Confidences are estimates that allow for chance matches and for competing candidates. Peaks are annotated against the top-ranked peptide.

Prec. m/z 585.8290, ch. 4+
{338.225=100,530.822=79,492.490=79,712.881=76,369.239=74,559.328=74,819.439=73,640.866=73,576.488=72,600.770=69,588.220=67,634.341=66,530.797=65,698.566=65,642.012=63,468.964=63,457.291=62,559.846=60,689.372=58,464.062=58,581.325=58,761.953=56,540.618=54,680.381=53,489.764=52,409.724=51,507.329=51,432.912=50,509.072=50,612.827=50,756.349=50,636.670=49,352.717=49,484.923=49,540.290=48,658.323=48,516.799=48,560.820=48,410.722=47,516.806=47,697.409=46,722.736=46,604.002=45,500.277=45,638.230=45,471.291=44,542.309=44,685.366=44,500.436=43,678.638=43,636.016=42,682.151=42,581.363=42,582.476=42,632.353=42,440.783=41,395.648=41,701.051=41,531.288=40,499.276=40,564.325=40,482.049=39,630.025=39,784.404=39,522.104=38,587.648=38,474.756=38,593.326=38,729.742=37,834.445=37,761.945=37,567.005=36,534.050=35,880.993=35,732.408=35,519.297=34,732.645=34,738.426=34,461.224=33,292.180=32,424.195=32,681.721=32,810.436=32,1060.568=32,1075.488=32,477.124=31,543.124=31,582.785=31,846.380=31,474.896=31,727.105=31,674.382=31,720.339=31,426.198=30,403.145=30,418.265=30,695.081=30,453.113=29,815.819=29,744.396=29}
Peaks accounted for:
| m/z | ion |
|---|---|
| 418.265 | y4 |
| 530.822 | y9++ |
| 559.328 | y10++ |
| 640.866 | y11++ |
| 697.409 | y12++ |
| 819.439 | y14++ |
| 409.724 | b7++ |
| 1060.568 | b9 |
| 530.797 | b9++ |
| 784.404 | b13++ |
| 471.291 | y5-H2O |
| 632.353 | y11-NH3++ |
| 810.436 | y14-H2O++ |
| 581.325 | p-H2O++++ |
Peptide matches: {"SAFRKLDELYGTWRKAASLK": "strong, 90%"}
Modified residues: none | Calculated monoisotopic mass: 2339.2750 Da | Precursor mass error: +5.1 ppm | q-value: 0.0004 | Protein: Large ribosomal subunit protein uL4 (Rpl4, Q9D8E6)

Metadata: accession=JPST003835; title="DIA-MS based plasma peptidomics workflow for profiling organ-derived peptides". This one is from Mus musculus. Recorded for this sample: material: liver; extract: endogenous peptide extract. Enzyme: none (no digestion step). Spectra were acquired on timsTOF HT.